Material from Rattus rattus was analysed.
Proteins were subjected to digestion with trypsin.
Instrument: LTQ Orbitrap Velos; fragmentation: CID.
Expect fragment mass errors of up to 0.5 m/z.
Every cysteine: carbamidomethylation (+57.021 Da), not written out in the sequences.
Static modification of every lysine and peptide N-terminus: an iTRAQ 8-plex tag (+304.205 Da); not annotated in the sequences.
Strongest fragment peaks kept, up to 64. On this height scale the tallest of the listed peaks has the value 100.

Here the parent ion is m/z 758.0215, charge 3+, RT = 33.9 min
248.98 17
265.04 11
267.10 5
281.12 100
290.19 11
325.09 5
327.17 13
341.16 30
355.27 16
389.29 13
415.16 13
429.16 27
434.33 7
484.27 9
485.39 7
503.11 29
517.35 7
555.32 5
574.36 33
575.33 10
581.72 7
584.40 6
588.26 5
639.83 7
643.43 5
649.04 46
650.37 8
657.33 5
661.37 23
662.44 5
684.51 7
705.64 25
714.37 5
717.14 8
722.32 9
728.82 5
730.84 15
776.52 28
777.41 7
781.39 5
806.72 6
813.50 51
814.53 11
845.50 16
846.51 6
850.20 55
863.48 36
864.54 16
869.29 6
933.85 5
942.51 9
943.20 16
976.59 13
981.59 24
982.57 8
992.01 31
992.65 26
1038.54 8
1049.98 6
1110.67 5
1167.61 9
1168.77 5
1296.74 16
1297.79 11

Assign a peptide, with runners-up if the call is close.
ETDYPAGEELSDSGQVDR (99%)

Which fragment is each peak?
y2 = 290.19, y3 = 389.29, b1 = 434.33, y5 = 574.36, y5 iso1 = 575.33, b8++ = 584.40, b9-H2O++ = 639.83, y6-H2O = 643.43, b9++ = 649.04, b3 = 650.37, y6 = 661.37, y6 iso1 = 662.44, b10++ = 705.64, y14++ = 730.84, y7 = 776.52, y7 iso1 = 777.41, b12++ = 806.72, b4 = 813.50, b4 iso1 = 814.53, y8-H2O = 845.50, b13++ = 850.20, y8 = 863.48, y8 iso1 = 864.54, b15++ = 942.51, y9 = 976.59, b6 = 981.59, b6 iso1 = 982.57, b16++ = 992.01, b7 = 1038.54, b8 = 1167.61, b8 iso1 = 1168.77, b9 = 1296.74, b9 iso1 = 1297.79

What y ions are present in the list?
y2, y3, y5, y6, y7, y8, y9 and y14.